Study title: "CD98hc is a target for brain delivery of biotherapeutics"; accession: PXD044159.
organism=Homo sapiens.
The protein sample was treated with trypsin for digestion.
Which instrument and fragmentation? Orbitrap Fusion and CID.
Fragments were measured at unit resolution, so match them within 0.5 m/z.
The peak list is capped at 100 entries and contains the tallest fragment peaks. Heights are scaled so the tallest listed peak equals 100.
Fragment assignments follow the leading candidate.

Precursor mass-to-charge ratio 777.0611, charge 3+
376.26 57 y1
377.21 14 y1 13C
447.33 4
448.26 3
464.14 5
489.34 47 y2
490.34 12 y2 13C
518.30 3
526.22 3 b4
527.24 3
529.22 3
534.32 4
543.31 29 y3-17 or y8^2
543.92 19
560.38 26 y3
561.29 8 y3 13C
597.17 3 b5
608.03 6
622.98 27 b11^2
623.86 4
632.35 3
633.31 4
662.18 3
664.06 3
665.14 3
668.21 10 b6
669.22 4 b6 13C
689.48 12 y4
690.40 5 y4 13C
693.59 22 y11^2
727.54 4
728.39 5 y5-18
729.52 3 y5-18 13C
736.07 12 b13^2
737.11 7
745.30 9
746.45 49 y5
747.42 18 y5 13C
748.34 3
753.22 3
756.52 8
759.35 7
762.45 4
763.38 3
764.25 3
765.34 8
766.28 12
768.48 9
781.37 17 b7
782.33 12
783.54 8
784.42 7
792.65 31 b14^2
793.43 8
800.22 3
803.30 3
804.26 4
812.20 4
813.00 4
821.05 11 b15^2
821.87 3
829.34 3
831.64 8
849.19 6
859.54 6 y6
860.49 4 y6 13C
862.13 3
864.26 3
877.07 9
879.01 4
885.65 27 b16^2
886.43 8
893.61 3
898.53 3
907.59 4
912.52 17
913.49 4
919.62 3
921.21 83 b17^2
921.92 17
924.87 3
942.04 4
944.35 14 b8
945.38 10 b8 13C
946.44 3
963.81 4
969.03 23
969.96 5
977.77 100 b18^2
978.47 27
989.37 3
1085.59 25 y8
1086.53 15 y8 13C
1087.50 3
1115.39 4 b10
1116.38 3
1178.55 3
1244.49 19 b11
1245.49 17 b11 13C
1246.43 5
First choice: HIDC(+57.02)AAIYGNEPEIGEALK(+229.16)
Conf.: 99%
PTMs: carbamidomethylation on C4 and a TMT 6/10/11-plex tag on K19 | Error: -0.4 ppm | Backbone bonds with an ion: 13 of 18 | Precursor neutral mass: 2328.161 Da